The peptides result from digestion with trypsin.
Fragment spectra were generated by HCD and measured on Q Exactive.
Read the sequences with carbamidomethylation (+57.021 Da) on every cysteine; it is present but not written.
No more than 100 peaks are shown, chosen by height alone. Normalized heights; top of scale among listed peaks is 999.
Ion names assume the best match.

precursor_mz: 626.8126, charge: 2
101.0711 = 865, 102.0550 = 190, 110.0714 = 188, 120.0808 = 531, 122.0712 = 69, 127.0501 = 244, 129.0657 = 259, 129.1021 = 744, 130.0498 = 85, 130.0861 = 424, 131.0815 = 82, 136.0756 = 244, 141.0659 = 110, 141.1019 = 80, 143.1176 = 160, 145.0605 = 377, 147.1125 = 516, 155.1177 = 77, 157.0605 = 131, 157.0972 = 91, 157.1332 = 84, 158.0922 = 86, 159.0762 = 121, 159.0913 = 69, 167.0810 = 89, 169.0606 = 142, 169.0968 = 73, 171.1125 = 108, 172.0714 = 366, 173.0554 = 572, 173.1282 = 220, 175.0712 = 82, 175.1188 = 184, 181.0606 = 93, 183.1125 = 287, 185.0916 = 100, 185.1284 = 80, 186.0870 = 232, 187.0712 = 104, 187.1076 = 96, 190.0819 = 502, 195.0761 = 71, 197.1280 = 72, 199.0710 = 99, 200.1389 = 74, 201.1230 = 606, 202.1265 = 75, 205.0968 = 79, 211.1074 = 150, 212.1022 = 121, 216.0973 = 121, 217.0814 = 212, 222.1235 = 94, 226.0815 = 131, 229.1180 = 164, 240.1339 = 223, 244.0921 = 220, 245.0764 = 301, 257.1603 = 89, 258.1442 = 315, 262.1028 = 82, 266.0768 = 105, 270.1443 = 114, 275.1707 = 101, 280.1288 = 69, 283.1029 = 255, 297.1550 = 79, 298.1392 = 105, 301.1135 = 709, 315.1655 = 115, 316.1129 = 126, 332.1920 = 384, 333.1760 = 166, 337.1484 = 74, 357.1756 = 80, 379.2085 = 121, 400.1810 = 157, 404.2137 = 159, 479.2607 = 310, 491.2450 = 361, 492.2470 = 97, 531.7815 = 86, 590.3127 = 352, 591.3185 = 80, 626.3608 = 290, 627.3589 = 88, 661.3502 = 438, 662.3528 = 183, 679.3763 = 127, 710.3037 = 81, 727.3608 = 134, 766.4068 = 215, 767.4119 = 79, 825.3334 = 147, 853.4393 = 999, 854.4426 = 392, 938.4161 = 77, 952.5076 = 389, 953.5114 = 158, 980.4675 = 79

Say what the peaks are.
- y1, 147.1125
- y2, 275.1707
- y3, 332.1920
- y4, 479.2607
- y6, 679.3763
- y7, 766.4068
- y8, 853.4393
- y9, 952.5076
- b2, 173.0554
- b3, 301.1135
- b4, 400.1810
- y1-H2O, 129.1021
- y1-NH3, 130.0861
- y2-H2O, 257.1603
- y2-NH3, 258.1442
- y3-NH3, 315.1655
- y10-H2O++, 531.7815
- b3-H2O, 283.1029
- a2, 145.0605
- SSS-H2O internal, 244.0921
- SSS internal, 262.1028
- imm. Q, 101.0711
- imm. F, 120.0808
- y7 iso1, 767.4119
- y8 iso1, 854.4426
- y9 iso1, 953.5114

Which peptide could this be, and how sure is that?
{"DGQVSSSLFGQK": 0.99}
Looks chimeric with: DEALDSEDFGR/2 at m/z 627.27, with y1 175.1188, b2 245.0764, b3 316.1129, y3 379.2085, y6 710.3037, y7 825.3334, y8 938.4161